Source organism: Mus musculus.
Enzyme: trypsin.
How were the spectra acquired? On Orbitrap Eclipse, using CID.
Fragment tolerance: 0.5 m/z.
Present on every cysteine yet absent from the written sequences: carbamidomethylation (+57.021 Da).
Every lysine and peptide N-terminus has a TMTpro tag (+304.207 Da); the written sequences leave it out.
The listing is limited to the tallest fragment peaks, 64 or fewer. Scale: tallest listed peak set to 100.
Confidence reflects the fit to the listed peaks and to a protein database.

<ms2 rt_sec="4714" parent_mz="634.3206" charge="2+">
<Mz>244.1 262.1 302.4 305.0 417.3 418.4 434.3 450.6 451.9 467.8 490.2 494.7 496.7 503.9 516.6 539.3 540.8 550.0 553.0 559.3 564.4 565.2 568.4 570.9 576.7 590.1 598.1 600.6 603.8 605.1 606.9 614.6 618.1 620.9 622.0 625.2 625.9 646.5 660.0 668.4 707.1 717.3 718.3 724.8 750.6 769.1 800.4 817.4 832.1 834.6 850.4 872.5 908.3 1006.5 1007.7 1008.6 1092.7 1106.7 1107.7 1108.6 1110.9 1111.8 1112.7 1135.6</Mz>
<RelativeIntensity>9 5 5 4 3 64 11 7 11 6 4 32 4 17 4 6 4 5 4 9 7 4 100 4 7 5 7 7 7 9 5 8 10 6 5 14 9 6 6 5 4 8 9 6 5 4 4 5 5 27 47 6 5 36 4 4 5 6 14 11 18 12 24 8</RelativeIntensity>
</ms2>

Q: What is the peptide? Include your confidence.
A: LPMGMTAEN
Confidence: 99%

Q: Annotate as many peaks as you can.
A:
- 262.1: y(2)
- 434.3: y(4)
- 850.4: y(8)
- 418.4: b(1)
- 646.5: b(3)
- 1006.5: b(7)
- 1135.6: b(8)
- 244.1: y(2)-H2O
- 417.3: y(4)-NH3
- 625.2: p-H2O++
- 1007.7: b(7) M+1